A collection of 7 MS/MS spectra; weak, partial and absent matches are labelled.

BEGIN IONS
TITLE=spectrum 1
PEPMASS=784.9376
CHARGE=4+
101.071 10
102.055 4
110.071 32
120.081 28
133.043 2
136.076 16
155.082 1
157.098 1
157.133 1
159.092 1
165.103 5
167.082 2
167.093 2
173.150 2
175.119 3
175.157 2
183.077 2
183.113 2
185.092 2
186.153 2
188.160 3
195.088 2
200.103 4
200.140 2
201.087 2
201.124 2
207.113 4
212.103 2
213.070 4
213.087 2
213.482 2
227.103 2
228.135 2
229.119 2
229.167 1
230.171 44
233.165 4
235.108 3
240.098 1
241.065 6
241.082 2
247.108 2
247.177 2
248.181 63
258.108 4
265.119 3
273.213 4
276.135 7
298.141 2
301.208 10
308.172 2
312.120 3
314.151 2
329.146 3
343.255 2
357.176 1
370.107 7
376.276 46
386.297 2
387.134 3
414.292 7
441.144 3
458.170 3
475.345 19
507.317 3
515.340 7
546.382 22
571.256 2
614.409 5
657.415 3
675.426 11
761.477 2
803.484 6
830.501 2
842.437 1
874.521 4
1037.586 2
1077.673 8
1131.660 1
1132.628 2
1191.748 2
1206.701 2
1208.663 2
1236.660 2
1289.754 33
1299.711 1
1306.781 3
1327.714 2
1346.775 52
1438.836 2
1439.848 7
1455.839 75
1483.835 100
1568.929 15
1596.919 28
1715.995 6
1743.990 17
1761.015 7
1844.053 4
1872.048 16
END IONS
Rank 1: not identified
Neutral mass: 3135.721 Da

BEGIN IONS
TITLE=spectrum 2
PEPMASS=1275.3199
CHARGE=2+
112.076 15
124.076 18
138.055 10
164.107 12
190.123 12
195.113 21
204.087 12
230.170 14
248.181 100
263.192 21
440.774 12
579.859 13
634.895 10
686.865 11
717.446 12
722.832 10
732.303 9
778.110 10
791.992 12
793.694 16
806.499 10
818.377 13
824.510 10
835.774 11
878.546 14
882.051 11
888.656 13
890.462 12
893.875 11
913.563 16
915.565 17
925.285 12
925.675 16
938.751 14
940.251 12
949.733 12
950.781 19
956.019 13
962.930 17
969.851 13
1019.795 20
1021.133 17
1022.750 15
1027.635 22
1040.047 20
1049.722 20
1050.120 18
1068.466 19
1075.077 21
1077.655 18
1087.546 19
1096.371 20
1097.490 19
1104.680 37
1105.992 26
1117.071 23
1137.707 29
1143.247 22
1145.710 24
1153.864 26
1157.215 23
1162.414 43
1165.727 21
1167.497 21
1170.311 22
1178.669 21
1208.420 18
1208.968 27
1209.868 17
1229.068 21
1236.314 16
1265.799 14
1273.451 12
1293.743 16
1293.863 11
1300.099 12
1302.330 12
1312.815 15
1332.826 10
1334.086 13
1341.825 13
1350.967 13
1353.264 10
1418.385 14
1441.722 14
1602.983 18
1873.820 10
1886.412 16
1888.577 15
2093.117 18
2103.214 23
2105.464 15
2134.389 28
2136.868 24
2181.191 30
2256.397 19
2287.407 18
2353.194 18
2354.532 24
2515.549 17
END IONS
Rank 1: unidentified
Neutral mass: 2548.625 Da

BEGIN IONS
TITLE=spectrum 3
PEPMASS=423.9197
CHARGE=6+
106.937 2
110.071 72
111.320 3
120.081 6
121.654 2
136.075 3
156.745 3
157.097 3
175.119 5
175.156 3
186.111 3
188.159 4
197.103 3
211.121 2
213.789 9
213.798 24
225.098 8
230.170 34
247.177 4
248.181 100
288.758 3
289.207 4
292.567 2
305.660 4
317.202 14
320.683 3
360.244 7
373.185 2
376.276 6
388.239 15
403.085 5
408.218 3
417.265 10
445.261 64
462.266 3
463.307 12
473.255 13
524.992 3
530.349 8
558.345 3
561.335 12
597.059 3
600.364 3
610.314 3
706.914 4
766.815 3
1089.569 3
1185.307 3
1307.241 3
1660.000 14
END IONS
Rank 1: no reliable match
Neutral mass: 2537.475 Da

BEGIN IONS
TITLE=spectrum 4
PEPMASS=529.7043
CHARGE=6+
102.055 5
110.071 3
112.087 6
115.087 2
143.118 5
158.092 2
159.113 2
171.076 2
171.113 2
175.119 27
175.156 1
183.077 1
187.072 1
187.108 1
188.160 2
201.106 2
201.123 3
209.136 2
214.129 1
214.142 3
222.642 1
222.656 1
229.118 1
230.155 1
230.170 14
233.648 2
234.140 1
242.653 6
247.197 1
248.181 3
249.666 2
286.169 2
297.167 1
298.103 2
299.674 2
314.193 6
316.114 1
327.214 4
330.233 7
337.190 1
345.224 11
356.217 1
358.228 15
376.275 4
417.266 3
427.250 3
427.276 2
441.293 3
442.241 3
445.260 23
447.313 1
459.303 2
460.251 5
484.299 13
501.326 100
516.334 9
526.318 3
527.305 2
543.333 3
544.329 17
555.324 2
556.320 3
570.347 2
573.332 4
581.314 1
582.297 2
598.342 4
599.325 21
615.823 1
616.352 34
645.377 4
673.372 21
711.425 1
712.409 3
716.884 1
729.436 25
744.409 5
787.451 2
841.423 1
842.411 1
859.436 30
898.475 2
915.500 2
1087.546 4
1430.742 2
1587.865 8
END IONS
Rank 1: no confident match
Neutral mass: 3172.182 Da

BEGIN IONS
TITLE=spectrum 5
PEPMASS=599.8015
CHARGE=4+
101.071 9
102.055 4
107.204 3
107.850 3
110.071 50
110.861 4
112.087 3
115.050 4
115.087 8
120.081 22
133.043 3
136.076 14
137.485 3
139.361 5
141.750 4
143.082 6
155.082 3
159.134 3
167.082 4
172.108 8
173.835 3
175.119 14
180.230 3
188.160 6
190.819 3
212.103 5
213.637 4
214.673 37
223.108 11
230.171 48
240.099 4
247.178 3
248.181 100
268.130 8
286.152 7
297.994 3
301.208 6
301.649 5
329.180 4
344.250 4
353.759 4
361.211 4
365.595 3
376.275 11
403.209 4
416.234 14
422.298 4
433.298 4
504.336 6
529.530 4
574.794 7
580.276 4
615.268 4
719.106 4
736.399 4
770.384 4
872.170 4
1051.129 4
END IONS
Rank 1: unknown
Neutral mass: 2395.177 Da

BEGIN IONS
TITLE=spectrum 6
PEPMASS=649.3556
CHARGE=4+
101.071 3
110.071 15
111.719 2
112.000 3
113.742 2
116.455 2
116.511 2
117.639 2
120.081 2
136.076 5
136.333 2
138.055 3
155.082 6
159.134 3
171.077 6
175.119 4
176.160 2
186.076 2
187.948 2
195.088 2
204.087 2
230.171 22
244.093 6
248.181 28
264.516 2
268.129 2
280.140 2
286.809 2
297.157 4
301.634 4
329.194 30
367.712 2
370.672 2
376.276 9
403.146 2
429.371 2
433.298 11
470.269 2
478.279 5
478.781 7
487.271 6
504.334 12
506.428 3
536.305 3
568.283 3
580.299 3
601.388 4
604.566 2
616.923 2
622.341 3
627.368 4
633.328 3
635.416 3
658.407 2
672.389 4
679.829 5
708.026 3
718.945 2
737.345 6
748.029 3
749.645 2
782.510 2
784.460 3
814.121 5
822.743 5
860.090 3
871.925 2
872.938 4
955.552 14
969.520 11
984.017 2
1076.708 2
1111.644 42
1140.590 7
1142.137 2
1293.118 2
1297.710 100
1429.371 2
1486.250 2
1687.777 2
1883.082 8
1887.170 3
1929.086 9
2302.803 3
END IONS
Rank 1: unassigned
Neutral mass: 2593.393 Da

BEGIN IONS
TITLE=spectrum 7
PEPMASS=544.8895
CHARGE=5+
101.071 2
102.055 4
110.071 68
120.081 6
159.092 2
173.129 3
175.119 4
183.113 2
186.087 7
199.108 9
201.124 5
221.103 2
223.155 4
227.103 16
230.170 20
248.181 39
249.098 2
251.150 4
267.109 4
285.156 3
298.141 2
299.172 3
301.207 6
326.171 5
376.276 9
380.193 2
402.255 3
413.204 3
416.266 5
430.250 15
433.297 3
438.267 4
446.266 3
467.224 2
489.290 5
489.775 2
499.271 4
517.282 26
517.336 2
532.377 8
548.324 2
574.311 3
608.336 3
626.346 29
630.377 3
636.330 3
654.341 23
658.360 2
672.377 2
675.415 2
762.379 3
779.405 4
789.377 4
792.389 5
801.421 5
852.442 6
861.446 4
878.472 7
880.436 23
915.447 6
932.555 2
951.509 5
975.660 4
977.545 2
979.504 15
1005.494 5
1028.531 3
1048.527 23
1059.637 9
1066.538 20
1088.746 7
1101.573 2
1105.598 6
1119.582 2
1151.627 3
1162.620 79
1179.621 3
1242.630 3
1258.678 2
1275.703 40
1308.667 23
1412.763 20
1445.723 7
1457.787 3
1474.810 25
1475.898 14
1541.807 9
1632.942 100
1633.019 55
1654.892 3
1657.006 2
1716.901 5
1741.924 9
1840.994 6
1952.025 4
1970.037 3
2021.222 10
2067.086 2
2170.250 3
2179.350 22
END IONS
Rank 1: not identified
Neutral mass: 2719.411 Da

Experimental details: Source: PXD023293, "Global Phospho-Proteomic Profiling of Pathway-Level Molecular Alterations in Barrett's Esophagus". The sample under study is from Homo sapiens. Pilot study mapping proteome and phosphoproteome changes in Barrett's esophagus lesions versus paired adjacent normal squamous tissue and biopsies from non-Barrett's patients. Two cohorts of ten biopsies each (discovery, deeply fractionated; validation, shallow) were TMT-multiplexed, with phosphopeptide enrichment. Enzyme used for proteolysis: trypsin. The data come from Q Exactive HF-X. Note that fragments of known charge are reported as if singly charged.